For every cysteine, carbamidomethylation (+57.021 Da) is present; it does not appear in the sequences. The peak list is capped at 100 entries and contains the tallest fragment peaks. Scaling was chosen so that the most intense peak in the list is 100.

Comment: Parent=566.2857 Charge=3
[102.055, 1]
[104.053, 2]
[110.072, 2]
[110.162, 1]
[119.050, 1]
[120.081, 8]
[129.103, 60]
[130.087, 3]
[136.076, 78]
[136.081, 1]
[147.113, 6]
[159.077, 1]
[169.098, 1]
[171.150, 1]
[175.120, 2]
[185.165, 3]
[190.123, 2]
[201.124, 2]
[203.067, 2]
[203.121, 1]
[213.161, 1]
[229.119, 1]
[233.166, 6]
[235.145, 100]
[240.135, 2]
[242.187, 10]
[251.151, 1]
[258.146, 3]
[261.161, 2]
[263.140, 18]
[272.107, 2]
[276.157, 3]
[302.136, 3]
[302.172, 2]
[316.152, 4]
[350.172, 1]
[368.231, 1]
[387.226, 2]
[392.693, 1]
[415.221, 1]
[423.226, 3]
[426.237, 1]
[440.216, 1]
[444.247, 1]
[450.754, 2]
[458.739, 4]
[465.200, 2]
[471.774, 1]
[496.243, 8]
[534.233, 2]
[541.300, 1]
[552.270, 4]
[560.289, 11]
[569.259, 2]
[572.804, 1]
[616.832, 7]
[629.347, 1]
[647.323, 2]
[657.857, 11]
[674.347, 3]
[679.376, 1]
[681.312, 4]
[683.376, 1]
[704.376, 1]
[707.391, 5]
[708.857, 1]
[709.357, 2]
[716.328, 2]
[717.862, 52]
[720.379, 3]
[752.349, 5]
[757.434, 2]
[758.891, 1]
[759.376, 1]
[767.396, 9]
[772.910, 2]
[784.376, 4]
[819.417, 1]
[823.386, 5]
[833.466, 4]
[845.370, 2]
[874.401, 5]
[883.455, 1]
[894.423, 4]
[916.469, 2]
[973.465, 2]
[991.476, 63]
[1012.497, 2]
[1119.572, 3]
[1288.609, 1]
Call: YVSDIKPAAAEEFEK
Confidence in the match: 99%
Elemental formula: C77H117N17O26
Calculated monoisotopic mass: 1695.8356 Da
Mass error: -0.2 ppm
Intensity explained: 83%
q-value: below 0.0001
Precursor neutral mass: 1695.835 Da
Peak assignments:
235.15  a2
136.08  Y immonium
991.48  y9
129.10  y1-H2O
717.86  y13 2+
263.14  b2
560.29  y10 2+
242.19  int IK
767.40  y14 2+
496.24  y9 2+
120.08  F immonium
616.83  y11 2+
147.11  y1
823.39  y7
752.35  y6
316.15  int SDI
552.27  y4
894.42  y8
681.31  y5
1119.57  y10
423.23  y3
674.35  y12 2+
302.14  int VSD
130.09  y1-NH3
258.15  y2-H2O
276.16  y2
201.12  int DI-CO
569.26  int PAAAEE
203.07  int SD
240.14  int PAA
973.47  y9-H2O
465.20  b4
709.36  y13-H2O 2+ M+1
444.25  int SDIK
415.22  int VSDI
169.10  int PA
708.86  y13-H2O 2+
102.06  E immonium
350.17  b3
368.23  int KPAA
229.12  int DI
440.22  int PAAAE

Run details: The sample: organism: mouse cecal microbiota; treatment: 100% U-13C glucose labelling; medium: deoxygenated M9 medium with 0.3 g/L sodium thioglycolate; setting: anaerobic incubation. Protein cleavage by trypsin. The instrument was Orbitrap Fusion Lumos, and the fragmentation method was HCD.